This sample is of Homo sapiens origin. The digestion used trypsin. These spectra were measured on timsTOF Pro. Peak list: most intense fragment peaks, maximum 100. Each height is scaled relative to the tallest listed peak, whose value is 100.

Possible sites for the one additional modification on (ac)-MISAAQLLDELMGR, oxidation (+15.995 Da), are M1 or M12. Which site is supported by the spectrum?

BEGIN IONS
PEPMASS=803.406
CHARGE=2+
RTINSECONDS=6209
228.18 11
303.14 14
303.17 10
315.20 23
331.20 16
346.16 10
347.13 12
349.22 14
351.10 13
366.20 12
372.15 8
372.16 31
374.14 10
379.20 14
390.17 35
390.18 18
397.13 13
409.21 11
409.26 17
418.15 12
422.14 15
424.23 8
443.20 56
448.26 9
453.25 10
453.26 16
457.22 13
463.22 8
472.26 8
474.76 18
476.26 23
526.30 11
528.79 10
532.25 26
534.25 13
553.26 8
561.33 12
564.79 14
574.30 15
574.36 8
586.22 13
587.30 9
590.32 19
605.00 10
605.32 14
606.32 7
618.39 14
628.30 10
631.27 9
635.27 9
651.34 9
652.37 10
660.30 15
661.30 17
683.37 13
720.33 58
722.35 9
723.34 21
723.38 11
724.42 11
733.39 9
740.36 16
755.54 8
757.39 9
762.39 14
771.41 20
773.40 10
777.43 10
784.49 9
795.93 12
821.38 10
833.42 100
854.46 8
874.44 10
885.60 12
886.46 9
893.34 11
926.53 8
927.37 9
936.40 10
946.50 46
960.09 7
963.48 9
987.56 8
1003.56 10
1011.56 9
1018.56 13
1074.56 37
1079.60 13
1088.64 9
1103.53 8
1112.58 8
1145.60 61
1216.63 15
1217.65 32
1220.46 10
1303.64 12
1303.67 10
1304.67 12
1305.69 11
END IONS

The modification is placed on M1, which gives (ac)-M(ox)ISAAQLLDELMGR. There is a fit between y6 at 720.33, y7 at 833.42 and y10 at 1145.60 and M1, and none between y6 at 720.33, y7 at 833.42 and y10 at 1145.60 and M12.

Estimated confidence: very high, 99%
Explained peaks:
- 476.26: y4
- 720.33: y6
- 833.42: y7
- 946.50: y8
- 1074.56: y9
- 1145.60: y10
- 1216.63: y11
- 1303.67: y12
- 303.14: b2
- 390.17: b3
- 532.25: b5
- 660.30: b6
- 886.46: b8
- 346.16: y3-NH3
- 587.30: y5-H2O
- 564.79: y10-NH3 2+
- 372.16: b3-H2O
- 443.20: b4-H2O
- 1304.67: y12 isotope